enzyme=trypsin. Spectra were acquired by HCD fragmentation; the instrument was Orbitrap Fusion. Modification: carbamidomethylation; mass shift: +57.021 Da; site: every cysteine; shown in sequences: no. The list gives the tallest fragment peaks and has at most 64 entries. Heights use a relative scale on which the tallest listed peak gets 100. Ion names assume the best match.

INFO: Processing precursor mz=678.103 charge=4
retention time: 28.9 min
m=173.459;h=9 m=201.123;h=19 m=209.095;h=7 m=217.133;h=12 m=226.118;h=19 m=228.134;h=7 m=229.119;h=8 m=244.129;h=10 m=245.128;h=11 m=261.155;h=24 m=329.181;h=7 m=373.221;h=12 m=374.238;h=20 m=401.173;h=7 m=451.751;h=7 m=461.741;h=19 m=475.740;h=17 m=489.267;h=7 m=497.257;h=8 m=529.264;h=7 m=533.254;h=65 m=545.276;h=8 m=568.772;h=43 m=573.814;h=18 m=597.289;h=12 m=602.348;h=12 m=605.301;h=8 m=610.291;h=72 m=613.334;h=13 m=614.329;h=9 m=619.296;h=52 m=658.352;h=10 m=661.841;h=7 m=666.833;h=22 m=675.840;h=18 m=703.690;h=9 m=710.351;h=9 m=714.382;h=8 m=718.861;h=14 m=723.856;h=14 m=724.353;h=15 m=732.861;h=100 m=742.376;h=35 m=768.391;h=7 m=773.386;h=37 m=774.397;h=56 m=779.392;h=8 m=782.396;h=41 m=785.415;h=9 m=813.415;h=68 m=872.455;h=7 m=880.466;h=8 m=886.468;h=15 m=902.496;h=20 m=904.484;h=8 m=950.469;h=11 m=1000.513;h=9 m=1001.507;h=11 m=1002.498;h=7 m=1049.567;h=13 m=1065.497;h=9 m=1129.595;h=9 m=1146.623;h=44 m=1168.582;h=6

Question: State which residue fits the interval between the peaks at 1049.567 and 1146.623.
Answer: The interval measures 97.056 and matches proline (P), residue mass 97.053.

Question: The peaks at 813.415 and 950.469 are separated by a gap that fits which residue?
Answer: The gap equals 137.054 and corresponds to histidine (H), which has a residue mass of 137.059.

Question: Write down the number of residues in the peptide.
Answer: It contains 24 residues.

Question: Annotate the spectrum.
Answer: 261.155 = y2, 374.238 = y3, 489.267 = y4, 602.348 = y5, 774.397 = y7, 902.496 = y8, 451.751 = y8++, 1049.567 = y9, 1146.623 = y10, 573.814 = y10++, 880.466 = y16++, 229.119 = b2, 613.334 = b5, 742.376 = b6, 813.415 = b7, 950.469 = b8, 475.740 = b8++, 1065.497 = b9, 533.254 = b9++, 568.772 = b10++, 619.296 = b11++, 675.840 = b12++, 732.861 = b13++, 782.396 = b14++, 1168.582 = b21++, 779.392 = b21+++, 244.129 = y2-NH3, 1129.595 = y10-NH3, 610.291 = b11-H2O++, 666.833 = b12-H2O++, 723.856 = b13-H2O++, 773.386 = b14-H2O++, 201.123 = a2, 714.382 = a6, 785.415 = a7, 217.133 = internal-PF-CO, 228.134 = internal-LN, 245.128 = internal-PF, 329.181 = internal-TLN, 545.276 = internal-PFKGD, 724.353 = b13-H2O++ M+1

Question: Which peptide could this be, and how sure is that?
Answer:
* DIIRDEAHDATLNVPFKGDIDLNK - 99%

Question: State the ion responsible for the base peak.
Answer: The m/z 732.861 peak is b13++, meaning the first 13 residues (DIIRDEAHDATLN), charge 2+.

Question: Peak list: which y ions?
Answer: y2, y3, y4, y5, y7, y8, y9, y10 and y16.

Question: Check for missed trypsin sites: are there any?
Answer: missed=2; after R4 and K17.